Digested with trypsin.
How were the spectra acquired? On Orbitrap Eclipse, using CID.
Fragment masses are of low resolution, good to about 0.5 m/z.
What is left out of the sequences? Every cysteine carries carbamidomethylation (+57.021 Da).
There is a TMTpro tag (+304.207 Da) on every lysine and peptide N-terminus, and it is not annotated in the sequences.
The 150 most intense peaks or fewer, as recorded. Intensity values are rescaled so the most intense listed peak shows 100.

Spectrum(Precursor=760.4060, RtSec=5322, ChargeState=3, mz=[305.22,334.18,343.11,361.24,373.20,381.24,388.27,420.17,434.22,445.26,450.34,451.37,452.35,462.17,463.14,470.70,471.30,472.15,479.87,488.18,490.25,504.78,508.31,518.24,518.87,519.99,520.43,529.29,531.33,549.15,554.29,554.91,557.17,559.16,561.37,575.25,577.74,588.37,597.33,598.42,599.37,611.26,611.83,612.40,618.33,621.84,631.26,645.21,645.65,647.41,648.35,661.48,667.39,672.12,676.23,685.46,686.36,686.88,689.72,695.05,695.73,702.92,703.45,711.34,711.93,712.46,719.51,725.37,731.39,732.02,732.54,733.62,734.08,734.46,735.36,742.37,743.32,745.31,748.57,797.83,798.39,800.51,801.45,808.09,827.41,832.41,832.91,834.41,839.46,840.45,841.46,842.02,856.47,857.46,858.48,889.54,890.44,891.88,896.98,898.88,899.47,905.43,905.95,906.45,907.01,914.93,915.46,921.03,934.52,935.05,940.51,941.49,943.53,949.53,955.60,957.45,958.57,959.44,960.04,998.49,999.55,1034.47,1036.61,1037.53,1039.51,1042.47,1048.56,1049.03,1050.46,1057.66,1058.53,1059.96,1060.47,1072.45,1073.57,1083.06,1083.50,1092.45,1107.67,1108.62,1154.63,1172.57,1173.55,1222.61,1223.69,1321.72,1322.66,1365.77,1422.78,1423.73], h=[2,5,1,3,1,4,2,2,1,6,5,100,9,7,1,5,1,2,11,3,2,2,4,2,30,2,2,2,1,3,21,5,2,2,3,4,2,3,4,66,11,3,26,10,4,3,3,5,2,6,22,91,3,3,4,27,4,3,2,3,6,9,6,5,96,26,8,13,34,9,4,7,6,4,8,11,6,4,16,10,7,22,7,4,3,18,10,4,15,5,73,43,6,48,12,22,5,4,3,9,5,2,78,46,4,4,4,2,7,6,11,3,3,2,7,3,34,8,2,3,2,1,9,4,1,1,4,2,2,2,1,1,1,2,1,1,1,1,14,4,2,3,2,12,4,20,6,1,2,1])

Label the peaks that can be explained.
451.37 = y1 +K, 598.42 = y2 +F, 685.46 = y3 +S, 800.51 = y4 +D, 857.46 = y5 +G, 958.57 = y6 +T, 479.87 = y6++, 1057.66 = y7 +V, 1172.57 = y8 +D, 648.35 = b3 +DEV, 889.54 = b5 +IQ, 1036.61 = b6 +F, 518.87 = b6++, 1107.67 = b7 +A, 554.29 = b7++, 1222.61 = b8 +D, 611.83 = b8++, 1321.72 = b9 +V, 661.48 = b9++, 1422.78 = b10 +T, 711.93 = b10++, 797.83 = b12++ +GD, 841.46 = b13++ +S, 839.46 = y5-H2O, 940.51 = y6-H2O, 702.92 = b10-H2O++, 731.39 = b11-H2O++, 832.41 = b13-H2O++, 905.95 = b14-H2O++, 452.35 = y1 iso1, 599.37 = y2 iso1, 686.36 = y3 iso1, 801.45 = y4 iso1, 858.48 = y5 iso1, 890.44 = b5 iso1, 959.44 = y6 iso1, 1037.53 = b6 iso1, 1058.53 = y7 iso1, 1108.62 = b7 iso1, 1173.55 = y8 iso1, 1223.69 = b8 iso1, 1322.66 = b9 iso1, 1423.73 = b10 iso1

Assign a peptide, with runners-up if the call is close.
DEVIQFADVTGDSFK
Confidence: high

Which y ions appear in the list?
y1, y2, y3, y4, y5, y6, y7 and y8.